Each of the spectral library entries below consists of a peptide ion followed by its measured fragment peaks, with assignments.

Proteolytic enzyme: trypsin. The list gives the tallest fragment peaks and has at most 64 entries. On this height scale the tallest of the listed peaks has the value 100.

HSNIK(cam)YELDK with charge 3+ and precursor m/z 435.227
84.081 = 2.3 "K-NH3 immonium", 86.101 = 2.8, 104.056 = 3.7, 106.033 = 1.7, 110.071 = 4.8 "H immonium", 129.104 = 3.4 "y_1-H2O"
130.089 = 1.9 "y_1-NH3", 136.076 = 2.0 "Y immonium", 141.103 = 1.7, 145.099 = 2.8, 147.114 = 3.5 "y_1", 169.096 = 3.2
173.090 = 3.0, 185.092 = 3.1, 225.100 = 4.1 "b_2", 242.113 = 3.7, 262.142 = 3.5 "y_2", 288.206 = 2.6
293.116 = 2.2, 299.136 = 13.0, 321.126 = 2.2 "b_3-H2O", 339.138 = 3.4 "b_3", 375.219 = 3.7 "y_3", 403.156 = 1.7
404.162 = 2.7, 406.210 = 1.6, 424.229 = 2.3 "a_4", 430.175 = 2.8, 439.701 = 1.8, 452.214 = 1.9
452.231 = 2.5 "b_4", 454.211 = 1.7, 478.232 = 2.1 "int. K(cam)YE", 479.230 = 3.4, 487.198 = 2.1, 500.285 = 1.8 "int. SNIK(cam)"
504.266 = 3.4 "y_4", 521.230 = 1.6 "int. YELD", 521.769 = 1.6 "b_8(2+)", 544.219 = 6.0, 544.229 = 1.6, 544.237 = 1.9
546.317 = 2.1, 564.324 = 10.7, 583.811 = 2.9 "y_9(2+)", 592.312 = 2.2, 607.258 = 2.6, 620.312 = 4.0 "b_5-NH3"
637.341 = 2.1 "b_5", 667.320 = 8.6 "y_5", 667.343 = 9.4, 852.448 = 1.6 "y_6", 906.382 = 13.0, 929.457 = 3.3 "b_7"
1037.425 = 2.3, 1094.443 = 3.0, 1151.463 = 1.9, 1151.467 = 5.6, 1157.566 = 9.2 "b_9", 1175.579 = 3.1
1258.651 = 3.2, 1285.655 = 5.4, 1303.674 = 100.0 "prec", 1580.669 = 2.4
Conf.: good

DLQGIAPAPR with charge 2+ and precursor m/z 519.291
72.081 = 11.9, 75.122 = 2.6, 84.044 = 32.3 "Q-NH3 immonium", 86.096 = 58.9 "L/I immonium", 88.039 = 4.5 "a_1", 91.057 = 2.0
94.428 = 1.8, 101.071 = 70.1 "Q immonium", 112.102 = 1.9, 129.102 = 2.2, 135.716 = 2.1, 136.075 = 4.7
141.102 = 3.1 "int. AP-CO", 143.118 = 3.2, 149.045 = 2.5, 156.102 = 2.7, 168.077 = 4.9, 169.097 = 2.3 "int. AP"
183.112 = 10.2, 186.087 = 5.1 "int. QG", 199.107 = 2.5, 201.123 = 100.0 "a_2", 212.139 = 4.6, 224.138 = 2.4
229.118 = 23.6 "b_2", 242.149 = 2.5 "int. LQ", 246.145 = 4.2, 254.149 = 5.1, 255.145 = 21.6 "y_2-NH3", 272.172 = 10.4 "y_2"
282.146 = 10.3, 299.062 = 4.1, 299.170 = 9.4 "int. LQG", 307.144 = 4.4, 327.166 = 14.1, 352.198 = 2.3
353.183 = 2.7, 357.175 = 8.7 "b_3", 359.028 = 2.6, 397.170 = 3.3 "b_4-NH3", 414.197 = 21.9 "b_4", 423.235 = 2.7 "y_4-NH3"
440.262 = 78.6 "y_4", 511.299 = 78.0 "y_5", 624.379 = 18.4 "y_6", 681.402 = 91.6 "y_7", 698.312 = 3.2, 735.252 = 2.8
792.432 = 9.9 "y_8-NH3", 809.462 = 16.5 "y_8", 913.261 = 2.5, 959.140 = 2.3
Conf.: firm